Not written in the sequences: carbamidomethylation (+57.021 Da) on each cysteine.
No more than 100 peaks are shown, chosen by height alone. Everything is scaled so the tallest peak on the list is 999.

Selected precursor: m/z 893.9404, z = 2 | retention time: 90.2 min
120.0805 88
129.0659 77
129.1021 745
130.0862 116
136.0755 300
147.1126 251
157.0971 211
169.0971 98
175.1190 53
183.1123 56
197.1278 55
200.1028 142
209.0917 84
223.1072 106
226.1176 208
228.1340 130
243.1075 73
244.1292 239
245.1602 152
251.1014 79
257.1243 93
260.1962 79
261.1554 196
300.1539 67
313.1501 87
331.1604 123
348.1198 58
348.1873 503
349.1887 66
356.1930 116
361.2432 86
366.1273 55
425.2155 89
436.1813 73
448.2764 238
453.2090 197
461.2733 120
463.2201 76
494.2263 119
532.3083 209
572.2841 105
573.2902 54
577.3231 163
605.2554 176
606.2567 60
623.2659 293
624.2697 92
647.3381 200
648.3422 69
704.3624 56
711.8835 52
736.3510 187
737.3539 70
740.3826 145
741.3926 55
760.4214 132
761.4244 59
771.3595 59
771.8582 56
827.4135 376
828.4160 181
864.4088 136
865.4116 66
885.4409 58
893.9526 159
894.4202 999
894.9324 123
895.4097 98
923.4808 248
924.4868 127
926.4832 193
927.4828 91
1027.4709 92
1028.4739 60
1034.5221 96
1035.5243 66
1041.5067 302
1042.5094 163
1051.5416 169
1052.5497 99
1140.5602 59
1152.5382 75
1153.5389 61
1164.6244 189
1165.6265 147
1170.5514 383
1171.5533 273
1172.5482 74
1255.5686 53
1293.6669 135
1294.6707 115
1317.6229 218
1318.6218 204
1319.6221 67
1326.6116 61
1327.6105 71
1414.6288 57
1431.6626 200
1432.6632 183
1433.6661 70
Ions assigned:
147.1126 y(1)
261.1554 y(2)
348.1873 y(3)
461.2733 y(4)
532.3083 y(5)
647.3381 y(6)
760.4214 y(7)
923.4808 y(8)
1051.5416 y(9)
1164.6244 y(10)
1293.6669 y(11)
251.1014 b(2)
366.1273 b(3)
494.2263 b(4)
623.2659 b(5)
736.3510 b(6)
864.4088 b(7)
1027.4709 b(8)
1140.5602 b(9)
1326.6116 b(11)
129.1021 y(1)-H2O
130.0862 y(1)-NH3
244.1292 y(2)-NH3
331.1604 y(3)-NH3
1034.5221 y(9)-NH3
348.1198 b(3)-H2O
605.2554 b(5)-H2O
223.1072 a(2)
300.1539 internal IDA
463.2201 internal YIDA
136.0755 Y immonium
349.1887 y(3) isotope
606.2567 b(5)-H2O isotope
624.2697 b(5) isotope
648.3422 y(6) isotope
737.3539 b(6) isotope
761.4244 y(7) isotope
865.4116 b(7) isotope
924.4868 y(8) isotope
1028.4739 b(8) isotope
1035.5243 y(9)-NH3 isotope
1052.5497 y(9) isotope
1165.6265 y(10) isotope
1294.6707 y(11) isotope
1327.6105 b(11) isotope
Assignment: YSDKELQYIDAISNK
Chance of being right: 0.90
Modified residues: none
Formula: C79H123N19O28
Calculated mass: 1785.8785 Da
Precursor error: -6.9 ppm
Share of listed intensity explained: 46%
From protein: BAR/IMD domain-containing adapter protein 2 (Baiap2, Q8BKX1)
Measured neutral mass: 1785.866 Da

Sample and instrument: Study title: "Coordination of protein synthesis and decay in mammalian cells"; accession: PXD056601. Species: Mus musculus. Proteolysis was carried out with trypsin. Acquired on Orbitrap Exploris 480 with HCD.